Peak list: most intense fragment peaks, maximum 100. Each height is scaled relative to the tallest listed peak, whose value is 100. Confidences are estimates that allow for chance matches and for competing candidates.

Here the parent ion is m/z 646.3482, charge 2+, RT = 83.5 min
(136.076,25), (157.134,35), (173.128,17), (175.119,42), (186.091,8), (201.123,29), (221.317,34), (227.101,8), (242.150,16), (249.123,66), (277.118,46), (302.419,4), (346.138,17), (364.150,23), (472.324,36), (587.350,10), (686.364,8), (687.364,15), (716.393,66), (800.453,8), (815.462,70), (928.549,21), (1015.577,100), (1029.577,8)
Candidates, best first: {"FESLVEDLIAR": "confident"}
Theoretical neutral mass: 1290.6820 Da
Precursor mass error: -0.1 ppm
Matched intensity: 76%
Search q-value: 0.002
Precursor neutral mass: 1290.682 Da
Stretches of unproven order: F1-E2, L8-A10
Identified fragments: 173.128 = internal SL-28, 175.119 = y1, 201.123 = internal SL, 249.123 = a2, 277.118 = b2, 346.138 = b3-18, 364.150 = b3, 472.324 = y4, 587.350 = y5, 716.393 = y6, 815.462 = y7, 928.549 = y8, 1015.577 = y9

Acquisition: Digest: trypsin. Which instrument? Q Exactive.